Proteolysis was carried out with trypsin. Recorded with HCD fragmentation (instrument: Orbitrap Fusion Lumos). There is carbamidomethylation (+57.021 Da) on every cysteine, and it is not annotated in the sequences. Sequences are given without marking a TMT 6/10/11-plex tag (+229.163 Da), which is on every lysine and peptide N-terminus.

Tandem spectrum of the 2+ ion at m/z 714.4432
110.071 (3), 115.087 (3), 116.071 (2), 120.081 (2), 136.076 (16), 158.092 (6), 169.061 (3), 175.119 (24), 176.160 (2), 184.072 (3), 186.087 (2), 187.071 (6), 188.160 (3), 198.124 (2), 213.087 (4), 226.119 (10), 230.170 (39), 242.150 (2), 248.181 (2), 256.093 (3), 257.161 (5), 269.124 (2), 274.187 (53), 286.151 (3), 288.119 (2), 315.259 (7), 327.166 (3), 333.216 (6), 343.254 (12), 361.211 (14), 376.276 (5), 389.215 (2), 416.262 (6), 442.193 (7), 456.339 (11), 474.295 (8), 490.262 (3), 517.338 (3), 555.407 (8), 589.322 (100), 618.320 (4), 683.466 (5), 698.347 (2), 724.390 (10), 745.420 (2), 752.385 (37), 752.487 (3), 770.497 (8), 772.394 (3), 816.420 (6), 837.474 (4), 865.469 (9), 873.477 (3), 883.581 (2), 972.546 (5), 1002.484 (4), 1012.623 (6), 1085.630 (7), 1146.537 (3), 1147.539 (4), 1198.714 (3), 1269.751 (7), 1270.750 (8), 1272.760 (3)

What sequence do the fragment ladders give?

The precursor m/z of 714.4432 at charge 2+ translates to a neutral mass of 1426.872 Da.

y series, C-terminal residue first, counted from water plus a proton (19.018):
y1 175.119: +156.101 = R
y3 416.262: +241.143 = a gap, perhaps L/I + Q
y 745.420: +329.158 = a stretch of undetermined residues
y 873.477: +128.057 = Q
y 972.546: +99.069 = V
y 1085.630: +113.084 = L/I
What is left from the last y ion to MH+: 342.25 = L/I with the terminal +229.16

b series read N-terminus first; origin at a proton (1.007):
b1 343.254: +342.247 = L/I with the terminal +229.16
b2 456.339: +113.085 = L/I
b3 555.407: +99.068 = V
b4 683.466: +128.059 = Q
b5 770.497: +87.031 = S
b6 883.581: +113.084 = L/I
b7 1012.623: +129.042 = E
Interval from the last b ion to the full peptide (MH+ less H2O): 397.25 = a stretch of undetermined residues

Sequence with mass gaps: LLVQSLE{241.143}R. Mass does not tell L from I, so L stands for either.

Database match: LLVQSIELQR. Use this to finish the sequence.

LQ weighs 241.143, for the gap of 241.143.
Peptide mass: 1426.871 Da (calculated).

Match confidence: 99%
Peak labels: [(175.119, "y1"), (416.262, "y3"), (745.420, "y6"), (873.477, "y7"), (972.546, "y8"), (1085.630, "y9"), (343.254, "b1"), (456.339, "b2"), (555.407, "b3"), (683.466, "b4"), (770.497, "b5"), (883.581, "b6"), (1012.623, "b7"), (158.092, "y1-NH3"), (286.151, "y2-NH3"), (752.487, "b5-H2O"), (315.259, "a1"), (230.170, "tag ion")]